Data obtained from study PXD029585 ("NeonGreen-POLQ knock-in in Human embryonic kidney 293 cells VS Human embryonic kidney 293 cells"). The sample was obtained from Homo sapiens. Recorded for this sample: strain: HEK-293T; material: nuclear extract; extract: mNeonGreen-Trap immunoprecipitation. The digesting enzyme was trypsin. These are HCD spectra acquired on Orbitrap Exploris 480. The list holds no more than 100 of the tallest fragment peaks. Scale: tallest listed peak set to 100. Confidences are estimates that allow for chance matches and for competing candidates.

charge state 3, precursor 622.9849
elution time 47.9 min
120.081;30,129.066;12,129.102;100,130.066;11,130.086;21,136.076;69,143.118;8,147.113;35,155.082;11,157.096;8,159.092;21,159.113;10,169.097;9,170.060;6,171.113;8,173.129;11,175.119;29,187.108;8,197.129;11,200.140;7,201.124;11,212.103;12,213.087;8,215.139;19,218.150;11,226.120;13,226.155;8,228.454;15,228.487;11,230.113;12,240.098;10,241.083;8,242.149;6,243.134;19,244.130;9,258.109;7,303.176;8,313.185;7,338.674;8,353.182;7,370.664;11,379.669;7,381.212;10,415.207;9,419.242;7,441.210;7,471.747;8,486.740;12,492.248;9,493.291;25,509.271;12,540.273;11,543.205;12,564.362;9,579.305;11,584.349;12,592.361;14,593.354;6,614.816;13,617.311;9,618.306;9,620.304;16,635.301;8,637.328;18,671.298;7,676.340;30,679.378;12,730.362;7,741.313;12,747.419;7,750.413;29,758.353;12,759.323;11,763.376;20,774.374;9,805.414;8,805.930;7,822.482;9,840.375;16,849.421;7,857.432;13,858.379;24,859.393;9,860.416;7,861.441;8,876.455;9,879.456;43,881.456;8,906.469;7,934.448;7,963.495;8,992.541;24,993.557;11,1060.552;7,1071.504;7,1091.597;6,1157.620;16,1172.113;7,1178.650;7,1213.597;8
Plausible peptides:
- QETSDKSVIELQQYAK (0.99)
Molecular formula: C80H131N21O30 | Monoisotopic mass: 1865.9371 Da | Protein's organism: Homo sapiens | Precursor neutral mass: 1865.933 Da
Fragment annotation: y1-18 129.102; Y immonium 136.076; y7 879.456; y1 147.113; y6 750.413; b8-17 858.379; y8 992.541; y1-17 130.086; y5 637.328; y5-17 620.304; y4 509.271; a2 230.113; b5-18 543.205; b7-17 759.323; y2-17 201.124; y2 218.150; y3 381.212; b2-18 240.098; p-17^3+ 617.311; y4-17 492.248; y7-18 861.441; b2-17 241.083; y14^2+ 805.414; b11-17 1213.597; b6-18 671.298; b7-18^2+ 379.669; y10 1178.650; b2 258.109; y2-18 200.140; y9 1091.597
Probably co-isolated: RLTVNYEQCASGVHGPEGFHYK, charge 4, m/z 623.80; its peaks: b5 584.349; b6 747.419; b7 876.455; y9 1071.504